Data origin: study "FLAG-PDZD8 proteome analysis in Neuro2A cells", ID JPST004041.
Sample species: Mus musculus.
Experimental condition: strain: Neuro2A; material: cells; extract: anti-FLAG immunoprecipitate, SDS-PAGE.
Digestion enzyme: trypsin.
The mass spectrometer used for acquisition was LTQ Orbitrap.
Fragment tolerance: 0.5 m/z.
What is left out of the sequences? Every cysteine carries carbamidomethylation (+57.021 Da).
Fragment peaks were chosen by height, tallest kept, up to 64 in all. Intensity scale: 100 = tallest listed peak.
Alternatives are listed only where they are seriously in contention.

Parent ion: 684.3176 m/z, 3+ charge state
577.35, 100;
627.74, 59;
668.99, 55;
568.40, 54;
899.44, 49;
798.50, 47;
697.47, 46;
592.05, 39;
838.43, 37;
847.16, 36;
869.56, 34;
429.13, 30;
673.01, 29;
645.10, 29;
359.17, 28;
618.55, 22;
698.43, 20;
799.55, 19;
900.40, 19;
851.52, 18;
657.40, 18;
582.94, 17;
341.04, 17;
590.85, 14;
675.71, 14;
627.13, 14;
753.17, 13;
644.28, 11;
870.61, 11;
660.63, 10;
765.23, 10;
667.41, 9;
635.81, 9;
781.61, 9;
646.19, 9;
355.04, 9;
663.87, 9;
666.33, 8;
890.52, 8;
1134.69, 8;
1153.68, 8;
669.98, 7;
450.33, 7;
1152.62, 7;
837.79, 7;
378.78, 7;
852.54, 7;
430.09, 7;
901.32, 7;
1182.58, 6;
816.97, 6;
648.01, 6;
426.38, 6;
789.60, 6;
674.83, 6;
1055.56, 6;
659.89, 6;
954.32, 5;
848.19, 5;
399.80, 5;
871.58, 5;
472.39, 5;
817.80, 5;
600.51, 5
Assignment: KGSMTM(ox)SCPWATPQLPDK
Estimated probability: 50%
Next best: KGSM(ox)TMSCPWATPQLPDK (prob. 40%)
The peaks do not settle the modification site.
Organism: Mus musculus | Neutral mass: 2049.931 Da
Fragment assignments (first sequence):
| m/z | ion |
|---|---|
| 359.17 | y3+ |
| 399.80 | y7++ |
| 450.33 | b8++ |
| 472.39 | y4+ |
| 582.94 | b10-H2O++ |
| 592.05 | b10++ |
| 600.51 | y5+ |
| 618.55 | b11-H2O++ |
| 627.74 | b11++ |
| 648.01 | y11-H2O++ |
| 668.99 | b12-H2O++ |
| 697.47 | y6+ |
| 698.43 | y6+ isotope |
| 798.50 | y7+ |
| 799.55 | y7+ isotope |
| 847.16 | b15++ |
| 851.52 | y8-H2O+ |
| 869.56 | y8+ |
| 870.61 | y8+ isotope |
| 899.44 | b8+ |
| 900.40 | b8+ isotope |
| 1055.56 | y9+ |
| 1134.69 | y10-H2O+ |
| 1152.62 | y10+ |
| 1182.58 | b10+ |